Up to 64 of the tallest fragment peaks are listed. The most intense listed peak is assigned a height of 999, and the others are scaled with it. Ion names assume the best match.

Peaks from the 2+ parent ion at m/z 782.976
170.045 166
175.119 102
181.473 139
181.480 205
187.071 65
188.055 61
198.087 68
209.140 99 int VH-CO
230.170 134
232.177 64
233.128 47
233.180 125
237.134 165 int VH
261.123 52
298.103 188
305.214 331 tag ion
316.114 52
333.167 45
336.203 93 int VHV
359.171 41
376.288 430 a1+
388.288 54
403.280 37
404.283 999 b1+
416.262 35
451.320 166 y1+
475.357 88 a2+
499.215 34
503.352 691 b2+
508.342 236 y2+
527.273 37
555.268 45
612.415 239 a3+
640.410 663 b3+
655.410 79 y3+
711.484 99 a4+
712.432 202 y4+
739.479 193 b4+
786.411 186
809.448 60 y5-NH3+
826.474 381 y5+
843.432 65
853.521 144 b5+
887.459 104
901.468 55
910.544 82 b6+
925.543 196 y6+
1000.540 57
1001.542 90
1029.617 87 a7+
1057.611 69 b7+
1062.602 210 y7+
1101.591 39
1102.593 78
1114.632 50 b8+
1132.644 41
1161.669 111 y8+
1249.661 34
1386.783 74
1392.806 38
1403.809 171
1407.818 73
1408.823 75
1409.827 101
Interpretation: [TMTpro]-VVHVNGFGK[TMTpro]
Posterior probability: 99%
Mods: a TMTpro tag on the N-terminus and a TMTpro tag on K9; Cleavages seen: 8 of 8; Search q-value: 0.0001; Source protein: Dihydrolipoyl dehydrogenase, mitochondrial (Dld, O08749); Organism: Mus musculus; Residues the ladder does not order: none

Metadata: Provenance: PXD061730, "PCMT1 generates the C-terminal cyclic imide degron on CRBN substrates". Species in the dataset: Homo sapiens and Mus musculus. The digestion used trypsin. Run on Orbitrap Eclipse, fragmented with HCD.